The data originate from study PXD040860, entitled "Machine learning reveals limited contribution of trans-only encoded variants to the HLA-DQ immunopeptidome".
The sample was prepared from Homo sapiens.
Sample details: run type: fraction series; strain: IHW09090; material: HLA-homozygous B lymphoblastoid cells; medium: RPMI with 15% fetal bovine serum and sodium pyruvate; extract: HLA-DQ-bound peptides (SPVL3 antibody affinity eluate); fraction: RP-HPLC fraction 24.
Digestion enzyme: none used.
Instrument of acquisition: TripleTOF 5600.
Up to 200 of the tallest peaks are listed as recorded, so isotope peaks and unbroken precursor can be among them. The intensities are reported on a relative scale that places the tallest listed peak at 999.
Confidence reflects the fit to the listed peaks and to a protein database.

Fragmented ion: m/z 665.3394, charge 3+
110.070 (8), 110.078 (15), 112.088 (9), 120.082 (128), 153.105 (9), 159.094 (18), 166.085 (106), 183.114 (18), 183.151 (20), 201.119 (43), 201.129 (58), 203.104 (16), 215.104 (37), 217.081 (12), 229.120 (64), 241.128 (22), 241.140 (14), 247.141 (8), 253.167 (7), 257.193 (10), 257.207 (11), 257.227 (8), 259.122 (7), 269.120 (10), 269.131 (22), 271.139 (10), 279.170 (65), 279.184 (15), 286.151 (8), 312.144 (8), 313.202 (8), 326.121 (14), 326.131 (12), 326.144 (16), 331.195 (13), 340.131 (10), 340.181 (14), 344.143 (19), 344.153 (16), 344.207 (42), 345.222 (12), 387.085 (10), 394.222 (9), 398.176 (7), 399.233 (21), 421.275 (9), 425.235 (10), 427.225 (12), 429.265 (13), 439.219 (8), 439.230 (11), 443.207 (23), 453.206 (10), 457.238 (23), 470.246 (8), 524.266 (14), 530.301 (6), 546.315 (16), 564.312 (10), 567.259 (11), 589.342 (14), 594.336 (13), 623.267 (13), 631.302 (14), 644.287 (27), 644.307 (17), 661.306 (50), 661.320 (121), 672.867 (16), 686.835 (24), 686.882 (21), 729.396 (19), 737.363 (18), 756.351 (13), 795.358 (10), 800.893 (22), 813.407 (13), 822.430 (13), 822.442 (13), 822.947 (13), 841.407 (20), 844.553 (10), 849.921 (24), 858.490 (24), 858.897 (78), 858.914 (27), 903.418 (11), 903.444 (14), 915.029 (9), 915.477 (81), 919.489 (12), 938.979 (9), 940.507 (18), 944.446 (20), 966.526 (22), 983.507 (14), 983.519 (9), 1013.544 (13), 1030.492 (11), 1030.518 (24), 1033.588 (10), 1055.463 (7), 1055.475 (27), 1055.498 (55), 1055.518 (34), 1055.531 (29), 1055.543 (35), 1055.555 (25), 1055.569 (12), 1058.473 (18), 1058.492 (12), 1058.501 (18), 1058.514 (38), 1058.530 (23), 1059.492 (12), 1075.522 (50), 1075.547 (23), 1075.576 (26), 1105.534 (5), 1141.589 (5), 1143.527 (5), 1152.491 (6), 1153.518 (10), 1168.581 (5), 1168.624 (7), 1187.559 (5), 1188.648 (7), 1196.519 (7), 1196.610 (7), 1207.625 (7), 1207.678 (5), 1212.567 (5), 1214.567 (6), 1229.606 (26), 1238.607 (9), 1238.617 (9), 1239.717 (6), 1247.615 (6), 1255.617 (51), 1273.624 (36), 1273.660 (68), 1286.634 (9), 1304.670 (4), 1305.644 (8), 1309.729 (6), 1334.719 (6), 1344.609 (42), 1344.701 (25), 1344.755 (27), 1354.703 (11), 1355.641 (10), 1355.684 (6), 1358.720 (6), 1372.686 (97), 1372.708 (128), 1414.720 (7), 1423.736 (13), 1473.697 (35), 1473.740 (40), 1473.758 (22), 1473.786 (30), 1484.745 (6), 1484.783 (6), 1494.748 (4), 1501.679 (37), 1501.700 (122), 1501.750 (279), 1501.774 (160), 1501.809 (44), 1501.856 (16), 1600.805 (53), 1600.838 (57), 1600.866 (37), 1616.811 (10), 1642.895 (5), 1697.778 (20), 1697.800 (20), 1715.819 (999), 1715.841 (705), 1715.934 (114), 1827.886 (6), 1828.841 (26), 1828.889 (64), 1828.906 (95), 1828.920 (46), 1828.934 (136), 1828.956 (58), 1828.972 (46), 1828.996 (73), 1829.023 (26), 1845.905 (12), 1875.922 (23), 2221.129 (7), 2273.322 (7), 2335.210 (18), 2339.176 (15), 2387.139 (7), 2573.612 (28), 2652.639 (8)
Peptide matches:
  REIFDSRGNPTVEVDLF [99%]
Molecular formula: C88H136N24O29
Theoretical neutral mass: 1992.9905 Da
Explained intensity: 30%
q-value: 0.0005
From protein: Alpha-enolase (ENO1, P06733)
Organism: Homo sapiens
Order taken from the database: R1-E2, F4-D5, S6-N9
Marked peaks:
y1	166.09
y2	279.17
y7	822.43
y8	919.49
b2	286.15
b3	399.23
b5	661.32
b9	1075.52
b11	1273.62
b12	1372.69
b13	1501.75
b14	1600.81
b14(2+)	800.89
b15	1715.84
b16	1828.92
y11-NH3	1229.61
b2-NH3	269.12
b5-NH3	644.31
b8-NH3	944.45
b9-NH3	1058.50
b11-H2O	1255.62
b12-H2O	1354.70
b12-NH3	1355.68
b15-H2O	1697.80
b15-NH3(2+)	849.92
a12	1344.70
a13	1473.74
int. EVD-H2O	326.13
int. EVD	344.14
R-NH3 immonium	112.09
F immonium	120.08